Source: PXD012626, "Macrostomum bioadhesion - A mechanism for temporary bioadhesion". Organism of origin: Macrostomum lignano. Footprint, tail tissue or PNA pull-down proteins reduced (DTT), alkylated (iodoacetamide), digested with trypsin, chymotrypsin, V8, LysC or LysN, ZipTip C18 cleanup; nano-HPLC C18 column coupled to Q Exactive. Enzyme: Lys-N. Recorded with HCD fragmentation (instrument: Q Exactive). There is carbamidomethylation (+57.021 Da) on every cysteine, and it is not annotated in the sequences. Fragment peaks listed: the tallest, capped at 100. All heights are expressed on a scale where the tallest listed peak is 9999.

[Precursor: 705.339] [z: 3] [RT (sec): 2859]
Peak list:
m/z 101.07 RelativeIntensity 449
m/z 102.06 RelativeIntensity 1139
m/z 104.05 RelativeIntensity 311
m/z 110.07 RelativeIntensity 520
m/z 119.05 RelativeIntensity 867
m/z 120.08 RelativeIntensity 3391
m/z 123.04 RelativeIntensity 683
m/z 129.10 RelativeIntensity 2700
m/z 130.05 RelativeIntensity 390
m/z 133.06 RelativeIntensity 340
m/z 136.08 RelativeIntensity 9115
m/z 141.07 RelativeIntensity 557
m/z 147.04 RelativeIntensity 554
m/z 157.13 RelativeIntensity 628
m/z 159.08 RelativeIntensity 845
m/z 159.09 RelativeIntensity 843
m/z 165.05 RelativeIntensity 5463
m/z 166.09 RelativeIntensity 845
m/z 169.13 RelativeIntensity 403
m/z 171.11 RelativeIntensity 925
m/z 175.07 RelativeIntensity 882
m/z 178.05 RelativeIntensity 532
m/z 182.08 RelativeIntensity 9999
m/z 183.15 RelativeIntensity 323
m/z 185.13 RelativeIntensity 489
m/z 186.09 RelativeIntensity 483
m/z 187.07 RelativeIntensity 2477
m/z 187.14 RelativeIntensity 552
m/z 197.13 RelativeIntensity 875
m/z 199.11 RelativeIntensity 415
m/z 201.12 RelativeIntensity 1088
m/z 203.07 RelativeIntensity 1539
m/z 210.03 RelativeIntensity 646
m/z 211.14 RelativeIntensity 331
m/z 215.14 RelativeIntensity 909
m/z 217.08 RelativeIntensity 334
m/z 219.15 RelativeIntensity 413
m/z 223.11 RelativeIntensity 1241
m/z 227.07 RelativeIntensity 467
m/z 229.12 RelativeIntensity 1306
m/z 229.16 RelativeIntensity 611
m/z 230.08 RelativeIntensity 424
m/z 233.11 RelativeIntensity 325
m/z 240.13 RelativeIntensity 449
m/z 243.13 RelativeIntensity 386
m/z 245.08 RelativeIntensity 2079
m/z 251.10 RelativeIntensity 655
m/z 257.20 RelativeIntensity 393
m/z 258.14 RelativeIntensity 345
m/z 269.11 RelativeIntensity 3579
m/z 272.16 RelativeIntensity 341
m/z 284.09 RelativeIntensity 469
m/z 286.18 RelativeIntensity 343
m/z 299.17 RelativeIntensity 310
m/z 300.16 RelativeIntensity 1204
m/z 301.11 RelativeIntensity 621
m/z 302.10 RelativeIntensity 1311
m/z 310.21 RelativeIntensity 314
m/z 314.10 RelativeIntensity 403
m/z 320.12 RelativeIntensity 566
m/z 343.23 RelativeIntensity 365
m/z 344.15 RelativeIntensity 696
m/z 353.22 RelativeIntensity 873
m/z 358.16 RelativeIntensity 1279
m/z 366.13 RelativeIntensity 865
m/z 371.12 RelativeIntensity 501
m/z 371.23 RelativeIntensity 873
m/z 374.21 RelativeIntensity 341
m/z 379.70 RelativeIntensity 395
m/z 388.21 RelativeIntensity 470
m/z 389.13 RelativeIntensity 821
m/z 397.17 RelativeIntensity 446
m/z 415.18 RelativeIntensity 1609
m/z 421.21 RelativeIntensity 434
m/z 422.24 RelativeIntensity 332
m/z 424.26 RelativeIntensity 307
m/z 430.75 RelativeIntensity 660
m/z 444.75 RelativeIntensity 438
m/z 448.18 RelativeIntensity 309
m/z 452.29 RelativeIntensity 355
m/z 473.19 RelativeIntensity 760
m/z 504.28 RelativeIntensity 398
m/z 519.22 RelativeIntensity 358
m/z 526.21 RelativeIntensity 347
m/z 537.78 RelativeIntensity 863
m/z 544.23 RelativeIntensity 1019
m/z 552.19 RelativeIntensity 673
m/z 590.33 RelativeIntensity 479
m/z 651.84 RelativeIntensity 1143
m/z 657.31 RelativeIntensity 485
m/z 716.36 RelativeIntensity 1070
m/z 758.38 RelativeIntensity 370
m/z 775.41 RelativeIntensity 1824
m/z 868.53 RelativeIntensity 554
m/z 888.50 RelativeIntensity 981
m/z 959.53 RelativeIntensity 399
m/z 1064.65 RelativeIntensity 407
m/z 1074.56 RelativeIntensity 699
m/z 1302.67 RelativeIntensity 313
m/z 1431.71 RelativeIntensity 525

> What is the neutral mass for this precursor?
With 1.00728 as the proton mass, (m/z − 1.00728) × 3 = 2112.995 Da.

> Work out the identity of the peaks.
182.08 y1 +Y | 269.11 y2 +S | 257.20 b2 +KK | 129.10 b2++ | 590.33 b5 +AFD | 775.41 b7 +NA | 388.21 b7++ | 888.50 b8 +I | 444.75 b8++ | 959.53 b9 +A | 1074.56 b10 +D | 537.78 b10++ | 1302.67 b12 +LD | 651.84 b12++ | 1431.71 b13 +E | 716.36 b13++ | 251.10 y2-H2O | 366.13 y3-H2O | 552.19 y5-H2O | 758.38 b7-NH3 | 379.70 b7-NH3++ | 157.13 internal AI-CO | 159.08 internal AD-CO | 171.11 internal IG | 175.07 internal DS-CO | 185.13 internal AI | 186.09 internal NA | 187.07 internal AD | 201.12 internal DL-CO | 203.07 internal DS | 215.14 internal EI-CO | 217.08 internal DE-CO | 227.07 internal DE-H2O | 229.12 internal DL | 230.08 internal DN | 243.13 internal EI | 245.08 internal DE | 284.09 internal GED-H2O | 299.17 internal NAI | 300.16 internal IAD | 301.11 internal DNA | 302.10 internal GED | 344.15 internal DLD | 358.16 internal LDE | 389.13 internal GEDS | 415.18 internal ADLD | 448.18 internal AFDN | 473.19 internal DLDE | 102.06 imm E | 120.08 imm F | 136.08 imm Y

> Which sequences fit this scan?
KKAFDNAIADLDEIGEDSY
Confidence in the match: 99%
Next best: none

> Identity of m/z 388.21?
The ion b7++ gives the peak at m/z 388.21; it corresponds to the first 7 residues (KKAFDNA), charge 2+.

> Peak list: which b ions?
b2, b5, b7, b8, b9, b10, b12 and b13.

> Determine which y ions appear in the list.
y1 and y2.